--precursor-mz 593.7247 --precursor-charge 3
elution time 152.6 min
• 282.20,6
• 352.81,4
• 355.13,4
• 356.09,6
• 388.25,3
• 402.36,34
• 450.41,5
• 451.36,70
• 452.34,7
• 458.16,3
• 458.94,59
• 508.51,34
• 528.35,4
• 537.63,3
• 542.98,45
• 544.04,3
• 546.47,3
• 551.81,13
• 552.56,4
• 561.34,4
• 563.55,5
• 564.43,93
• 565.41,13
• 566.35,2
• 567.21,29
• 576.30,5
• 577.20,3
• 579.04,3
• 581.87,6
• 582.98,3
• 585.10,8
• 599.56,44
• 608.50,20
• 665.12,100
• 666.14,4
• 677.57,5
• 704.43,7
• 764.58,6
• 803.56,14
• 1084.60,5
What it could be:
- (tmtpro)-SALQVLVSILK(tmtpro) [99%]
Mods: a TMTpro tag on the N-terminus and a TMTpro tag on K11
From protein: Condensin-2 complex subunit D3 (NCAPD3, P42695)
Location: 560-570
Species: Homo sapiens
Precursor neutral mass: 1778.152 Da
Stretches of unproven order: S1-L3
Ions assigned: 451.36 -> y1 | 564.43 -> y2 | 677.57 -> y3 | 764.58 -> y4 | 576.30 -> b3 | 704.43 -> b4 | 803.56 -> b5 | 402.36 -> b5²⁺ | 458.94 -> b6²⁺ | 508.51 -> b7²⁺ | 551.81 -> b8²⁺ | 608.50 -> b9²⁺ | 665.12 -> b10²⁺ | 546.47 -> y2-H2O | 542.98 -> b8-H2O²⁺ | 599.56 -> b9-H2O²⁺ | 452.34 -> y1 13C | 565.41 -> y2 13C

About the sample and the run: Derived from Homo sapiens. Sample details: strain: HEK293T; material: cultured cells; extract: AHA-labelled newly synthesized proteins, streptavidin enrichment. Proteins were digested with trypsin. Tandem mass spectra were obtained on Orbitrap Fusion Lumos by means of CID fragmentation. Fragment tolerance: 0.5 m/z.